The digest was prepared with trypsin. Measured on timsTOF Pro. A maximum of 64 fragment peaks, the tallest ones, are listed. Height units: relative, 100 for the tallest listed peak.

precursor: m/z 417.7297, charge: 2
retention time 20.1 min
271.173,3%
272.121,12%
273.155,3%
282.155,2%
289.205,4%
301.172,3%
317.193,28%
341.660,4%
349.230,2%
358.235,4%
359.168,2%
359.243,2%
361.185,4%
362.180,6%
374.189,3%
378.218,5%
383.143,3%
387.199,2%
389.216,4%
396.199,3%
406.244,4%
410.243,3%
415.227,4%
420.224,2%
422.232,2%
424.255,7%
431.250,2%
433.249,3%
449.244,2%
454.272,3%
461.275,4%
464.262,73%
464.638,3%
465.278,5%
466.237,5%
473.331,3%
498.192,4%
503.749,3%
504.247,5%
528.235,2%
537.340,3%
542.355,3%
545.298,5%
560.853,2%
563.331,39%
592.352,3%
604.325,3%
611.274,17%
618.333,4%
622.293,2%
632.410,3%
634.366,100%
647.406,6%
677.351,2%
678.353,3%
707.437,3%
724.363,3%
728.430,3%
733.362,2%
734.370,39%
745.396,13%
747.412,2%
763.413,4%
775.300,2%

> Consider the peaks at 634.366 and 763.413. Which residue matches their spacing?
The spacing comes out at 129.047. That corresponds to glutamate (E), residue mass 129.043.

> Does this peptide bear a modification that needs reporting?
Nope.

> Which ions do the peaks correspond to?
y3: 317.19
y4: 464.26
y5: 563.33
y6: 634.37
y7: 763.41
b3: 272.12
y7-H2O: 745.40
int(AVFA): 389.22

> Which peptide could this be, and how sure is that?
1) AEAVFAAR (0.98)

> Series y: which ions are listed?
y3, y4, y5, y6 and y7.

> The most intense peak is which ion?
Peak m/z 634.366 -> y6: the last 6 residues (AVFAAR), charge 1+.

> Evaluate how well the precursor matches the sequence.
+6.3 ppm, based on a calculated m/z of 417.7271.

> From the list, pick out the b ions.
b3.